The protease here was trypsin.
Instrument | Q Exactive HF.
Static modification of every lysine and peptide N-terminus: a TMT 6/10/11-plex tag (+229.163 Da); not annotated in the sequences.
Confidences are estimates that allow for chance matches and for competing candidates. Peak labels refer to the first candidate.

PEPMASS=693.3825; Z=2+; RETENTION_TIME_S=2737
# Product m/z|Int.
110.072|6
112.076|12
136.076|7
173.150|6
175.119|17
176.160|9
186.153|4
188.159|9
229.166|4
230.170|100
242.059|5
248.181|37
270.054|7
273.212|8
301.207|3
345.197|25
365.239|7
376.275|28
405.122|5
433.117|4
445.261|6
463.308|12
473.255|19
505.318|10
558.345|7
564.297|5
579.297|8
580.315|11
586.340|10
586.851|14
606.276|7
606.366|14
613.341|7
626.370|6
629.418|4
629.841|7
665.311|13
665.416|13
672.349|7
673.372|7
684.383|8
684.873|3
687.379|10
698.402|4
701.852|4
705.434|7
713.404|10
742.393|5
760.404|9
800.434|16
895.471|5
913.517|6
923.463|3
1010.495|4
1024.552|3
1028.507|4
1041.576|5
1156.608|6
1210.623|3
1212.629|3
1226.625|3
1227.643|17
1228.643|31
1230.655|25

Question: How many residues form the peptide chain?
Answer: Number of residues: 8.

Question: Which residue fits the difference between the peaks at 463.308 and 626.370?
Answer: A residue mass of 163.063, that of tyrosine (Y), matches the observed gap of 163.062.

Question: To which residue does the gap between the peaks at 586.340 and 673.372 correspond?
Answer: The separation is 87.032, consistent with serine (S) at residue mass 87.032.

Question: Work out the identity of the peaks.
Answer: 376.275 y1; 463.308 y2; 626.370 y3; 713.404 y4; 800.434 y5; 913.517 y6; 1041.576 y7; 345.197 b1; 473.255 b2; 586.340 b3; 673.372 b4; 760.404 b5; 923.463 b6; 1010.495 b7; 1024.552 y7-NH3; 742.393 b5-H2O; 445.261 a2; 558.345 a3; 895.471 a6; 684.383 prec-H2O++; 684.873 prec-NH3++; 136.076 imm(Y); 230.170 whole tag

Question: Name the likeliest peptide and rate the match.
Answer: DQLSSYSK
Conf.: 0.99

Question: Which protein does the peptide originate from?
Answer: Elongation factor Ts, mitochondrial (TSFM, A0A9L0RM92), residues 196 to 203; number of other genes with the same peptide: 1.

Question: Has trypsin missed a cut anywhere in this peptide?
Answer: Count: 0.

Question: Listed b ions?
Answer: b1, b2, b3, b4, b5, b6 and b7.

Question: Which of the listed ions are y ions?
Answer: y1, y2, y3, y4, y5, y6 and y7.